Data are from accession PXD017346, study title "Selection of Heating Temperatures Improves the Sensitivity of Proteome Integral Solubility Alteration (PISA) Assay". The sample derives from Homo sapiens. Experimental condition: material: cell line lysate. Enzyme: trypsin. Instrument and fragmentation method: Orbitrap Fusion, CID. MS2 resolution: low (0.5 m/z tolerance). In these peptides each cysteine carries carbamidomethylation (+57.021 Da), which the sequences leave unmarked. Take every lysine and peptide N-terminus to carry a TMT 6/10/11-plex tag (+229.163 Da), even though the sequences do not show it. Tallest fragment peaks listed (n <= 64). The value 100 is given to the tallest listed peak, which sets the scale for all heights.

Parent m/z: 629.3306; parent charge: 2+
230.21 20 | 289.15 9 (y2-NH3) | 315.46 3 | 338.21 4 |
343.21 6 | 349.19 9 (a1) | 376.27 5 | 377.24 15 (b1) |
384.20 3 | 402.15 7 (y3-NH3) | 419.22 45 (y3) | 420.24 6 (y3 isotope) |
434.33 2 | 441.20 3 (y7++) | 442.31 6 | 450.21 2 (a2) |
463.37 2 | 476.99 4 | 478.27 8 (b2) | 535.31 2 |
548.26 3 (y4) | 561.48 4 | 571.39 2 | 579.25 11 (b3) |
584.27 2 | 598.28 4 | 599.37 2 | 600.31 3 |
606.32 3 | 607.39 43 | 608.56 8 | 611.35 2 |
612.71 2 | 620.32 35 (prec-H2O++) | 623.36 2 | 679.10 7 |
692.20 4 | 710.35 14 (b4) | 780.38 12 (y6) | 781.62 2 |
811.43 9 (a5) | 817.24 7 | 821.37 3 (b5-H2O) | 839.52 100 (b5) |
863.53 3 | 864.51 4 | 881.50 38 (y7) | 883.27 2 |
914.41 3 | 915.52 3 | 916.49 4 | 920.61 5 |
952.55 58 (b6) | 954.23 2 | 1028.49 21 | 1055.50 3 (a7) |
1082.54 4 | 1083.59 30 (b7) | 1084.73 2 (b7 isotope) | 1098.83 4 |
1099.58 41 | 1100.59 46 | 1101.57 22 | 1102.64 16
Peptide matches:
#1 FTTMELMR - high
Error: +0.5 ppm
Intensity explained: 56%
Backbone bonds with an ion: 7 of 7
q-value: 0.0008
Termini: one end was not made by the enzyme
Order taken from the database: none